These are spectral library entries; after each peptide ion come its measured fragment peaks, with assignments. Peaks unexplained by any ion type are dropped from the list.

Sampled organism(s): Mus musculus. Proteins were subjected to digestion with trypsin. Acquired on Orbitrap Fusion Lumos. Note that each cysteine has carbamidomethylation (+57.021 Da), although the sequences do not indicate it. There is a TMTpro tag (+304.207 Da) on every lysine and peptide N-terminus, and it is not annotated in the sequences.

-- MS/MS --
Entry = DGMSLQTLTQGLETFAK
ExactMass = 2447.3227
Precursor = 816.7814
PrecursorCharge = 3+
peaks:
120.080 <42> = imm F; 143.117 <9> = GL-CO internal; 171.112 <8> = GL internal; 173.128 <5> = SL-CO internal; 186.087 <8> = QG internal; 187.144 <10> = TL-CO internal; 197.128 <12> = TL-H2O internal; 201.123 <7> = SL internal; 212.103 <17> = QT-H2O internal; 215.139 <9> = TL internal;
230.113 <13> = QT internal; 242.149 <6> = LQ internal; 287.134 <14> = TQG internal; 305.214 <33> = cleaved tag; 400.218 <7> = LTQG internal; 420.241 <18> = b1; 451.319 <100> = y1; 477.262 <7> = b2; 522.356 <75> = y2; 580.308 <6> = a3;
608.303 <21> = b3; 669.424 <33> = y3; 677.323 <30> = b4-H2O; 695.334 <80> = b4; 770.472 <31> = y4; 780.423 <8> = a5; 790.406 <15> = b5-H2O; 808.418 <62> = b5; 881.508 <4> = y5-H2O; 899.513 <14> = y5;
908.483 <4> = a6; 936.476 <51> = b6; 1019.512 <65> = b7-H2O; 1037.523 <32> = b7; 1069.619 <5> = y7; 1132.596 <7> = b8-H2O; 1150.608 <10> = b8; 1233.644 <5> = b9-H2O; 1251.657 <7> = b9; 1436.735 <26> = b11
Probability correct: 0.99

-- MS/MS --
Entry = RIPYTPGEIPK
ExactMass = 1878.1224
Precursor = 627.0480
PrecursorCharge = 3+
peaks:
155.081 <5> = PG internal; 231.161 <4> = b1++; 256.128 <3> = TPG internal; 274.689 <11> = y2++; 284.123 <19> = PGE internal; 305.214 <19> = cleaved tag; 451.319 <33> = y1; 461.314 <8> = b1; 545.321 <5> = b7++; 546.404 <3> = a2;
548.372 <74> = y2; 557.372 <22> = b2-NH3; 574.393 <4> = b2; 661.456 <3> = y3; 666.384 <3> = b9++; 806.519 <12> = a4; 817.487 <5> = b4-NH3; 834.515 <3> = b4; 907.566 <9> = a5; 917.549 <3> = b5-H2O;
918.536 <7> = b5-NH3; 935.561 <10> = b5; 944.571 <5> = y6; 1089.634 <5> = b7; 1190.682 <59> = y8-H2O; 1200.671 <4> = b8-H2O; 1218.677 <100> = b8; 1303.766 <21> = a9; 1331.761 <5> = b9; 1879.123 <6> = p
Probability correct: 0.99